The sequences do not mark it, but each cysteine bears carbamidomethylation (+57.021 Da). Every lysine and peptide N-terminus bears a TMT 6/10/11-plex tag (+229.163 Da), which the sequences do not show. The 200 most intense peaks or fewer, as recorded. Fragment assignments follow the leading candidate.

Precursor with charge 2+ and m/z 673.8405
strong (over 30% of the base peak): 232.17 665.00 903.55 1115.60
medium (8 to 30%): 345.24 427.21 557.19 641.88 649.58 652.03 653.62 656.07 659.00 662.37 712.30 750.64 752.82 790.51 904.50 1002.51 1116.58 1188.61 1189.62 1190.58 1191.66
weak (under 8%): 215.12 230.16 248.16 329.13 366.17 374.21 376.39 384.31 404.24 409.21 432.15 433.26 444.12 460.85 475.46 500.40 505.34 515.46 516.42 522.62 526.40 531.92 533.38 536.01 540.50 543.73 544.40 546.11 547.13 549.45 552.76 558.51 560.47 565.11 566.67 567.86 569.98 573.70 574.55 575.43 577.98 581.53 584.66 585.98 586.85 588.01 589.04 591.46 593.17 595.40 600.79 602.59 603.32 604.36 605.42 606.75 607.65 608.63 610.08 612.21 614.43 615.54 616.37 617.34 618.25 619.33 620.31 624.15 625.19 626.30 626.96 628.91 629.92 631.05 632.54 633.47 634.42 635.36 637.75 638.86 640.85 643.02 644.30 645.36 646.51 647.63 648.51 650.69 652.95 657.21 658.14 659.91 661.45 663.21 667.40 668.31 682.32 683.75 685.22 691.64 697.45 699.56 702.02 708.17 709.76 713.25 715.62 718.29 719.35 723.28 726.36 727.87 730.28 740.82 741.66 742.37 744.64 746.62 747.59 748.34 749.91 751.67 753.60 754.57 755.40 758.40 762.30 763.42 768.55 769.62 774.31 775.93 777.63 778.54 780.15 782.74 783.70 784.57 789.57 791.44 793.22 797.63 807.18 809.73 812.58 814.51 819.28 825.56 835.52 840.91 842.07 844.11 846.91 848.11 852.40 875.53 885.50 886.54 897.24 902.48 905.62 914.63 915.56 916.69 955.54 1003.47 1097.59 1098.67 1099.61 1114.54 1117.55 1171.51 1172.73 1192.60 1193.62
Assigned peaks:
- 232.17: y2
- 814.51: y7
- 1002.51: y9
- 345.24: b1
- 533.38: b3
- 662.37: b4
- 790.51: b5
- 903.55: b6
- 1115.60: b8
- 215.12: y2-NH3
- 427.21: y4-NH3
- 885.50: b6-H2O
- 1097.59: b8-H2O
- 404.24: a2
- 665.00: p-H2O²⁺
- 663.21: b4 M+1
- 791.44: b5 M+1
- 904.50: b6 M+1
- 1003.47: y9 M+1
- 1098.67: b8-H2O M+1
- 1116.58: b8 M+1
Candidate sequences:
  DSTEQLPDGR: 0.99
Modified residues: only the fixed ones
Precursor mass error: -0.9 ppm
Cleavages seen: 6 of 9
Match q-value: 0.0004
From protein: Membrane-associated guanylate kinase, WW and PDZ domain-containing protein 3 (Magi3, Q9EQJ9)
Organism: Mus musculus
Measured neutral mass: 1345.666 Da
Order not shown by the fragments: S2-T3, P7-D8, G9-R10

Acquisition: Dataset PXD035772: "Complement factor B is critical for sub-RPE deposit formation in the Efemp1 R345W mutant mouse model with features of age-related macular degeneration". The material is from Mus musculus. Protease used: trypsin. Data were collected with CID fragmentation on Orbitrap Fusion Lumos. Fragment tolerance: 0.5 m/z.